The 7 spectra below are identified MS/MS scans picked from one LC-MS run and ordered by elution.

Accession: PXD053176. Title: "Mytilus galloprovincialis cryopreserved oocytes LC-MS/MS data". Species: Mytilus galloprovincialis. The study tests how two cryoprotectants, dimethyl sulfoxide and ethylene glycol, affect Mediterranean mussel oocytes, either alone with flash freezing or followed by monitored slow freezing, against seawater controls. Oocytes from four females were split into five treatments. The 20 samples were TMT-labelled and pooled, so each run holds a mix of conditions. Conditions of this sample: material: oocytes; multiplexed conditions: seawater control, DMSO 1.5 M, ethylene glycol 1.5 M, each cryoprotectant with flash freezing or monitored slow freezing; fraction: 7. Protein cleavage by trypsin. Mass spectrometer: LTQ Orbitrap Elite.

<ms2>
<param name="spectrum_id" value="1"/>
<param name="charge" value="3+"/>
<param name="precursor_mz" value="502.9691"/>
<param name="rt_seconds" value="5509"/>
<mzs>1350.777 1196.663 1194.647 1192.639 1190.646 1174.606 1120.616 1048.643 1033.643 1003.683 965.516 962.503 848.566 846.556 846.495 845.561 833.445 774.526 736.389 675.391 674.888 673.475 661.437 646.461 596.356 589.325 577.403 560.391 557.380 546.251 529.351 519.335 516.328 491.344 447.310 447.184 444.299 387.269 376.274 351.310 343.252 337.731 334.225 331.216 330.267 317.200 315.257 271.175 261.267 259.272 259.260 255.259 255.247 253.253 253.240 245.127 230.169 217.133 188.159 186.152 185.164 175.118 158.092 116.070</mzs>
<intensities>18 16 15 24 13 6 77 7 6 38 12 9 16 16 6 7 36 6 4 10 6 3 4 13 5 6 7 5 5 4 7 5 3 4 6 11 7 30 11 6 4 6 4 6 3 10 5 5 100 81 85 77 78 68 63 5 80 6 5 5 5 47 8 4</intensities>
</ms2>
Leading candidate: (tmt)-SK(tmt)PFSDVIR (fairly confident)
Interpreted peaks:
230.169 tag ion
175.118 y1
833.445 y7
387.269 y3
646.461 a2
317.200 b1
158.092 y1-NH3
589.325 y5
337.731 b2^2+
271.175 y2-NH3
736.389 y6

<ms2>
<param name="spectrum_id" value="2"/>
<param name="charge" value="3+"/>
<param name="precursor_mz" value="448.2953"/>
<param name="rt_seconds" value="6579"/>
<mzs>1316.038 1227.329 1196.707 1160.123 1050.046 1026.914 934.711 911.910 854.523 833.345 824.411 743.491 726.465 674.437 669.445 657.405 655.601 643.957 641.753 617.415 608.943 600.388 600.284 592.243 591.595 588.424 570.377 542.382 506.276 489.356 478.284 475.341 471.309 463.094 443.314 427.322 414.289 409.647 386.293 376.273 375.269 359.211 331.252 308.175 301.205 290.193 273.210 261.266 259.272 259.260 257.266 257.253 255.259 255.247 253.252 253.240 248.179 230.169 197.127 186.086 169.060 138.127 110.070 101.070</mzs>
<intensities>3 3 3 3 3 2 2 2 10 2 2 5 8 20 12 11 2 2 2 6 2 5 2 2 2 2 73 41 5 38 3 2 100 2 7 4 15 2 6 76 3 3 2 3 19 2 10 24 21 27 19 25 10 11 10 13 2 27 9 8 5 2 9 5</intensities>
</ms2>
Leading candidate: (tmt)-AIGVVGQIK(tmt) (confident)
Interpreted peaks:
471.309 b3
376.273 y1
570.377 b4
542.382 a4
489.356 y2
230.169 tag ion
674.437 y4
301.205 b1
414.289 b2
669.445 b5
657.405 y4-NH3
854.523 b7
273.210 a1
186.086 GQ internal
726.465 b6
443.314 a3
386.293 a2
617.415 y3
600.388 y3-NH3
101.070 Q immonium

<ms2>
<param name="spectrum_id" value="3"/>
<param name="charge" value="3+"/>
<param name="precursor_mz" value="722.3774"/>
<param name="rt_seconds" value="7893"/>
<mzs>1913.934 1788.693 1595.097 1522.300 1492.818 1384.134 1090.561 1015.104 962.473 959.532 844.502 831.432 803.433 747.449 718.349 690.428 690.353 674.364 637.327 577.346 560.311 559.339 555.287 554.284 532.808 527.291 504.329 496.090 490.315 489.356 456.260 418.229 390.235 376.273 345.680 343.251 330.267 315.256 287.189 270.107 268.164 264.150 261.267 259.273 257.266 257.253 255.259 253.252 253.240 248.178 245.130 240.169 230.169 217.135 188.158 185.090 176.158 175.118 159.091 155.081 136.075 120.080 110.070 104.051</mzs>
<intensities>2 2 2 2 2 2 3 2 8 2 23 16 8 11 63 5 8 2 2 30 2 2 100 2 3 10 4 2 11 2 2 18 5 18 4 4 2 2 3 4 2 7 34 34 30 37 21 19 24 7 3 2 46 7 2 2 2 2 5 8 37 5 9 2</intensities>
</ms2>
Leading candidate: (tmt)-GMHYIMIMDPGISNK(tmt) (confident)
Interpreted peaks:
555.287 b3
718.349 b4
230.169 tag ion
136.075 Y immonium
577.346 y3
844.502 y6
418.229 b2
376.273 y1
831.432 b5
747.449 y5
490.315 y2
527.291 a3
110.070 H immonium
690.353 a4
962.473 b6
803.433 a5
155.081 PG internal
217.135 IM-CO internal
390.235 a2
690.428 y4
270.107 DPG internal
1090.561 y8
287.189 b1
245.130 IM internal
104.051 M immonium
268.164 PGI internal
959.532 y7
559.339 y3-H2O

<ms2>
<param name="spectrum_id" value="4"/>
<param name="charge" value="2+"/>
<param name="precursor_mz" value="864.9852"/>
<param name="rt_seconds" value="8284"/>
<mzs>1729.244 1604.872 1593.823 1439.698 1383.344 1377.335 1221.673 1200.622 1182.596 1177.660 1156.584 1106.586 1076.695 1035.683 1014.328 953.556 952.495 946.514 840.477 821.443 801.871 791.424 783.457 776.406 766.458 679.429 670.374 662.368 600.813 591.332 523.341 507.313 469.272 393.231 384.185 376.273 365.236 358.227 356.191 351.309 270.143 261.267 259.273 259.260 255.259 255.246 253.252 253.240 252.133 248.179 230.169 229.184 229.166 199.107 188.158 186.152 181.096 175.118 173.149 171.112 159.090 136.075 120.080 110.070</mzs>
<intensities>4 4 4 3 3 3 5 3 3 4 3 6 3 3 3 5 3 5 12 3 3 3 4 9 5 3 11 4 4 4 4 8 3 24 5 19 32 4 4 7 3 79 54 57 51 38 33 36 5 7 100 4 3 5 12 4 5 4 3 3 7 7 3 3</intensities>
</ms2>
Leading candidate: (tmt)-YPTANLGLYMK(tmt) (confident)
Interpreted peaks:
230.169 tag ion
365.236 a1
393.231 b1
376.273 y1
840.477 y5
670.374 y3
776.406 b5
507.313 y2
136.075 Y immonium
953.556 y6
1221.673 y9-H2O
946.514 b7
662.368 b4
783.457 y4
591.332 b3

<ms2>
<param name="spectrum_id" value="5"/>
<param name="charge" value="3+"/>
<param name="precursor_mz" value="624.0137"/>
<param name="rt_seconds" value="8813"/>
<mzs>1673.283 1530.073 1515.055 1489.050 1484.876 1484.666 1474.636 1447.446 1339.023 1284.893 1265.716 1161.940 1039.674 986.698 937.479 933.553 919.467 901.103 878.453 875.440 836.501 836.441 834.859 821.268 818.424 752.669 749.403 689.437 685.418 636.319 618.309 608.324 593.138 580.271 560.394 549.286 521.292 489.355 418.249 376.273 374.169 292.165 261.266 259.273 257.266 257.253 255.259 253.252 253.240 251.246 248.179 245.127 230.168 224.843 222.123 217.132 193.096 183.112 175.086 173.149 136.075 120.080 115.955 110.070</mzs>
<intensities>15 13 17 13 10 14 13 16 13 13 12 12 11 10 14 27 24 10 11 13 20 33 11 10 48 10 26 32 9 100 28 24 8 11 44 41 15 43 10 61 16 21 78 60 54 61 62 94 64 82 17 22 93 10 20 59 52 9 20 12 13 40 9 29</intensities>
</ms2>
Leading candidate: (tmt)-TSMSISTPFEALK(tmt) (confident)
Interpreted peaks:
636.319 b4
230.168 tag ion
376.273 y1
818.424 b6-H2O
560.394 y3
489.355 y2
549.286 b3
120.080 F immonium
836.441 b6
689.437 y4
618.309 b4-H2O
933.553 y6
749.403 b5
919.467 b7-H2O
608.324 a4
836.501 y5
374.169 PFE internal
521.292 a3
937.479 b7
418.249 b2

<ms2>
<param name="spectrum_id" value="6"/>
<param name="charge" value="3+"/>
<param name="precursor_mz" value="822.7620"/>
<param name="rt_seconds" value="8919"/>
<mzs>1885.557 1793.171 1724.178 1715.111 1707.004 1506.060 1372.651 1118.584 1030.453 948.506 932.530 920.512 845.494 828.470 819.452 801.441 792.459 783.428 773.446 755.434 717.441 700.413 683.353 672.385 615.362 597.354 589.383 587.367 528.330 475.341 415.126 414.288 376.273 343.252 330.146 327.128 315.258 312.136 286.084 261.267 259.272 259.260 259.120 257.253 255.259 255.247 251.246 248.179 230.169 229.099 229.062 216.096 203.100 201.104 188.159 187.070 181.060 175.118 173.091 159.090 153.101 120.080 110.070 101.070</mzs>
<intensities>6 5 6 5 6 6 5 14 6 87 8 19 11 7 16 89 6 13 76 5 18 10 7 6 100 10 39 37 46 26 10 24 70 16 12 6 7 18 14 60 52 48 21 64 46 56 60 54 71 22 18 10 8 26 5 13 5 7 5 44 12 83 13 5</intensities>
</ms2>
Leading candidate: (tmt)-LANSWFPMTAGESQQNVK(tmt) (confident)
Interpreted peaks:
615.362 b4
801.441 b5
948.506 b6
120.080 F immonium
773.446 a5
230.169 tag ion
376.273 y1
528.330 b3
159.090 W immonium
589.383 y3
587.367 a4
201.104 PM-CO internal
475.341 y2
414.288 b2
229.099 PM internal
920.512 a6
717.441 y4
312.136 PMT-H2O internal
343.252 b1
1118.584 y8
187.070 GE internal
783.428 b5-H2O
330.146 PMT internal
845.494 y5
597.354 b4-H2O
216.096 SQ internal
700.413 y4-NH3
932.530 y6
315.258 a1
828.470 y5-NH3
173.091 TA internal
101.070 Q immonium

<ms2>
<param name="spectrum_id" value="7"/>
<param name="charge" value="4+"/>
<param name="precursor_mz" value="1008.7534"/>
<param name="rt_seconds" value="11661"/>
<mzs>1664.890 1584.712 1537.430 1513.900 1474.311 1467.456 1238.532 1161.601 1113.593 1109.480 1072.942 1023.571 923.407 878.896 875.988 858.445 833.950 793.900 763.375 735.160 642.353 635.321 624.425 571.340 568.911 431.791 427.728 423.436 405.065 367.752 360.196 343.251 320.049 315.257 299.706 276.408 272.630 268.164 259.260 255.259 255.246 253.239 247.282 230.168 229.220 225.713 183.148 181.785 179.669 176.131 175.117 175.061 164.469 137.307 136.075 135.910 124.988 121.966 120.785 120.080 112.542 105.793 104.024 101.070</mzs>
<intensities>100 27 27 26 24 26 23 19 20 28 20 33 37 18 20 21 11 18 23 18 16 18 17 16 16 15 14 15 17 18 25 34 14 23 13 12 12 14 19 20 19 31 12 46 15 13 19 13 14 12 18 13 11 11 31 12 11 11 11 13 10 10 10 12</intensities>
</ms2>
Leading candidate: (tmt)-LHAAYVRPGGVAQDLPLGLMDDIYQWC(cam)QQFGQR (fairly confident)
Interpreted peaks:
1664.890 b14
230.168 tag ion
923.407 y7
343.251 b1
136.075 Y immonium
1109.480 y8
360.196 y3
315.257 a1
763.375 y6
635.321 y5
175.117 y1
268.164 PLG internal
120.080 F immonium
101.070 Q immonium